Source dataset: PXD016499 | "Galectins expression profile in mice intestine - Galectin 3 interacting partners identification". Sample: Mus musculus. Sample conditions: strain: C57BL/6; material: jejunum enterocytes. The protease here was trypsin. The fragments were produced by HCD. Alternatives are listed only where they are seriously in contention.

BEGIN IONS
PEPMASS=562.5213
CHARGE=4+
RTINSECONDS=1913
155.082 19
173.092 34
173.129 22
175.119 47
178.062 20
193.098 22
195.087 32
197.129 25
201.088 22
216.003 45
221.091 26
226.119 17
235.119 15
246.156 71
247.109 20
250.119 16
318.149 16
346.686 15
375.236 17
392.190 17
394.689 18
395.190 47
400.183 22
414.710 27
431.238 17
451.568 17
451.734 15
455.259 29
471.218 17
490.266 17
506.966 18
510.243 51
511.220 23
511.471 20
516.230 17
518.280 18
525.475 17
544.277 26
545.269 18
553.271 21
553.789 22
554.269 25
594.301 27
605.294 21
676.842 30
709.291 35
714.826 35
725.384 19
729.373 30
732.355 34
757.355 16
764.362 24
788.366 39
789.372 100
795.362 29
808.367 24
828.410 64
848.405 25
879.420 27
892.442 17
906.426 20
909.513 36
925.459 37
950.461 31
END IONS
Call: GHGGKPWVSDFNHPHYQAGR (90%)
Chemical formula: C101H139N33O27
Calculated mass: 2246.0518 Da
Precursor error: +1.9 ppm
Intensity explained: 16%
Bond coverage: 7 of 19
From protein: Cytosolic non-specific dipeptidase (Cndp2, Q9D1A2)
Neutral mass: 2246.056 Da
Termini: one end was not made by the enzyme
Order taken from the database: G1-H2, G3-W7, S9-H13, P14-H15, Q17-G19
Annotated peaks: 175.12 = y1 | 431.24 = y4 | 594.30 = y5 | 828.41 = y7 | 414.71 = y7²⁺ | 714.83 = y12²⁺ | 764.36 = y13²⁺ | 195.09 = b2